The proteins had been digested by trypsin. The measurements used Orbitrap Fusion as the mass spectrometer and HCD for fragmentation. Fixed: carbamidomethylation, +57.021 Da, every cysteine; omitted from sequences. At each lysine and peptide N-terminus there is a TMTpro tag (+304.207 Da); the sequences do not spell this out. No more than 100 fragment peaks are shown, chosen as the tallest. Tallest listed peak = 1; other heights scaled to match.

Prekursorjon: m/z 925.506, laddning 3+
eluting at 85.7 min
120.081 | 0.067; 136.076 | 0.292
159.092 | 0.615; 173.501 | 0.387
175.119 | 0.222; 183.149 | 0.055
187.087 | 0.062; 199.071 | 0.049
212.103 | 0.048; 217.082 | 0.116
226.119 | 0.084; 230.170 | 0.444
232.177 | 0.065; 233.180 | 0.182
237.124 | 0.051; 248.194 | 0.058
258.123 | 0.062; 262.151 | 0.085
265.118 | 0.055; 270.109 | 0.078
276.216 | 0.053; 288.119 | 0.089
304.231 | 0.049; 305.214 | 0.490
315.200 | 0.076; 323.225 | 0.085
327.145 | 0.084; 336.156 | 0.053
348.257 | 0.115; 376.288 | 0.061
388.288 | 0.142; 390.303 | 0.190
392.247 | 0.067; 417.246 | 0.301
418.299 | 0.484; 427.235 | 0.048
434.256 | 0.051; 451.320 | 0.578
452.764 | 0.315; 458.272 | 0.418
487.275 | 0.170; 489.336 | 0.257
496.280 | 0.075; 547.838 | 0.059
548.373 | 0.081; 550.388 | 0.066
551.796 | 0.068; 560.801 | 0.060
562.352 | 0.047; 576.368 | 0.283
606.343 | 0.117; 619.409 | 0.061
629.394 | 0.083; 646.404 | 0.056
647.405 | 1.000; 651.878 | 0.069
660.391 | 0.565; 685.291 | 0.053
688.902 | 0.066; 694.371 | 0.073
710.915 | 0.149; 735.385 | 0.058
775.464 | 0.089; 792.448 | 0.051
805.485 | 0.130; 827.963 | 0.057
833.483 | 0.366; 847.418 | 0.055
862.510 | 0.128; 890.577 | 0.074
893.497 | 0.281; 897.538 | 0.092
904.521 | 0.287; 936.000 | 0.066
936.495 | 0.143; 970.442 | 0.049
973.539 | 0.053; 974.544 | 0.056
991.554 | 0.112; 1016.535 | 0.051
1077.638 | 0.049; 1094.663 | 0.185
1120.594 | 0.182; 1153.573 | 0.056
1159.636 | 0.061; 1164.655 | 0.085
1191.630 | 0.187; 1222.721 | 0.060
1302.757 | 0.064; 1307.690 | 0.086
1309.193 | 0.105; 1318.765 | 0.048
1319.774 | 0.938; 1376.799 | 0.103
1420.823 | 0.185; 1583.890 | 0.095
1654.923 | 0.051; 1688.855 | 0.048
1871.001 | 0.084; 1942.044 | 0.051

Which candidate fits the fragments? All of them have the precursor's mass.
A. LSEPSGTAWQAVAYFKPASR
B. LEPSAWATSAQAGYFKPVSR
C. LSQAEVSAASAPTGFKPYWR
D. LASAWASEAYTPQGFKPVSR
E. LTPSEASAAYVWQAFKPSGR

The answer is D, LASAWASEAYTPQGFKPVSR. Matches among the b and y ions: 3 for A, 5 for B, 4 for C, 27 for D and 3 for E.

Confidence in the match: confident
Marked peaks:
120.081 imm F
136.076 imm Y
159.092 imm W
175.119 y1
199.071 SE-H2O internal
217.082 SE internal
226.119 PQ internal
237.124 YT-CO internal
258.123 AW internal
262.151 y2
265.118 YT internal
270.109 ASE-H2O internal
288.119 ASE internal
305.214 tag ion
336.156 AYT internal
390.303 a1
418.299 b1
458.272 y4
489.336 b2
547.838 y7(2+)
548.373 a3
576.368 b3
619.409 a4
629.394 b4-H2O
647.405 b4
651.878 y9-NH3(2+)
660.391 y9(2+)
710.915 y10(2+)
792.448 y11(2+)
805.485 a5
827.963 y12(2+)
833.483 b5
862.510 PQGFK internal
890.577 y5
904.521 b6
936.000 y14(2+)
936.495 y14(2+) 13C
973.539 b7-H2O
974.544 b7-H2O 13C
991.554 b7
1077.638 y7-NH3
1094.663 y7
1120.594 b8
1191.630 b9
1222.721 y8
1302.757 y9-NH3
1319.774 y9
1420.823 y10
1583.890 y11
1654.923 y12
1871.001 y14
1942.044 y15